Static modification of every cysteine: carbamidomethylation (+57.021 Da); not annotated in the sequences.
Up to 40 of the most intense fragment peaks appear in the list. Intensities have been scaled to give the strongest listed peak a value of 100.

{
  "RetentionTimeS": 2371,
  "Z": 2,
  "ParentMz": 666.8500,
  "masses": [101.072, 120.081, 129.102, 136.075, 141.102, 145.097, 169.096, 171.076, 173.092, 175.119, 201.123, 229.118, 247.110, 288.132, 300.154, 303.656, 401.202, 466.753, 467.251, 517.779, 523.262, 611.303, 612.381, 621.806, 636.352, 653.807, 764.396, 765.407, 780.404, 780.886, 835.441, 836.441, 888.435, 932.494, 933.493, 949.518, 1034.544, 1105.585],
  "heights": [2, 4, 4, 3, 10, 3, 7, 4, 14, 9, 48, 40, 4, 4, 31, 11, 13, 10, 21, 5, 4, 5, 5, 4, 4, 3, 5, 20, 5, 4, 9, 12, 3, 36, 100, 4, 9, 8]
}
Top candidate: DIATPAGALANYR (confidence 0.70); alternatively DLATPAGALANYR (confidence 0.30)
The I/L forms fit the peaks equally well.
Peak identities, assuming the first: 201.123 = a2, 229.118 = b2, 932.494 = y9, 300.154 = b3, 173.092 = AT internal, 401.202 = b4, 141.102 = PA-CO internal, 466.753 = y9(2+), 175.119 = y1, 835.441 = y8, 169.096 = PA internal, 764.396 = y7, 523.262 = y4, 636.352 = y5, 136.075 = Imm-Y, 145.097 = AT-CO internal

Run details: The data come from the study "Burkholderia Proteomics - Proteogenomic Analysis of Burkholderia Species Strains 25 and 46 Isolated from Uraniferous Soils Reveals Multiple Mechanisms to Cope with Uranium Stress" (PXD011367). Species sampled: Burkholderia sp. H5.7(2011). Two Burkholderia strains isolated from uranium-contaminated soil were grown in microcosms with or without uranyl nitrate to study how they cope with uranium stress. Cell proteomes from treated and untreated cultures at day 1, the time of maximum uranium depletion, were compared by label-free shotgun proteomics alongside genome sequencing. Recorded for this sample: strain: SRS-46; genome: SAMN08567954; material: cells; treatment: untreated (no uranium); dose: 0 µM uranium; time: 1 day; medium: 4 M medium with 0.04% yeast extract. Proteolysis: trypsin. The instrument used was Q Exactive.